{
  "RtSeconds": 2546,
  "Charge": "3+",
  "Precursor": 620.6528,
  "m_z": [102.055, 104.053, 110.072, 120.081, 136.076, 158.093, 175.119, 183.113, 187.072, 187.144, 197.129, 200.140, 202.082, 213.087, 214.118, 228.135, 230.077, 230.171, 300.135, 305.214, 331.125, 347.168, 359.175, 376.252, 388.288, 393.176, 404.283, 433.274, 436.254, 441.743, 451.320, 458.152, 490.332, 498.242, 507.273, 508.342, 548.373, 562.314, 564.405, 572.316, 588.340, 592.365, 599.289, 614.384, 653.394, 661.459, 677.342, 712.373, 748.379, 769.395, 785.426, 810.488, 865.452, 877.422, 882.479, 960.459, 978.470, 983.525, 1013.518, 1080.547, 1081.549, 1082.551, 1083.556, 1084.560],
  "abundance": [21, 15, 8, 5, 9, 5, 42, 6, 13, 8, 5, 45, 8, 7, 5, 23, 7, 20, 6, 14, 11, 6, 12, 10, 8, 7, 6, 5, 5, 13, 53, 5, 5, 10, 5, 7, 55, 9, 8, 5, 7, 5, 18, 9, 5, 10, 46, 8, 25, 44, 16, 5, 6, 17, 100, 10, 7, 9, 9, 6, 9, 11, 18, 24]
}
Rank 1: (tmtpro)-AGEDAETLGLTGHER, firm
Matched intensity: 47% | Backbone bonds with an ion: 12 of 14 | Order taken from the database: G12-E14
Fragment assignments:
175.12: y1
498.24: y4
599.29: y5
712.37: y6
769.40: y7
882.48: y8
441.74: y8++
983.53: y9
376.25: b1
433.27: b2
562.31: b3
677.34: b4
748.38: b5
877.42: b6
978.47: b7
158.09: y1-NH3
865.45: y8-NH3
960.46: b7-H2O
187.07: internal-GE
102.06: imm. E
110.07: imm. H
305.21: intact tag

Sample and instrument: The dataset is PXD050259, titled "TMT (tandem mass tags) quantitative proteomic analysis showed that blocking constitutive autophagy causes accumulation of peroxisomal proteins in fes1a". organism=Arabidopsis thaliana. Experimental condition: material: seedlings; medium: MS solid medium. Digestion of the proteins employed trypsin. Mass spectrometer: Q Exactive HF. Fragmentation method: HCD.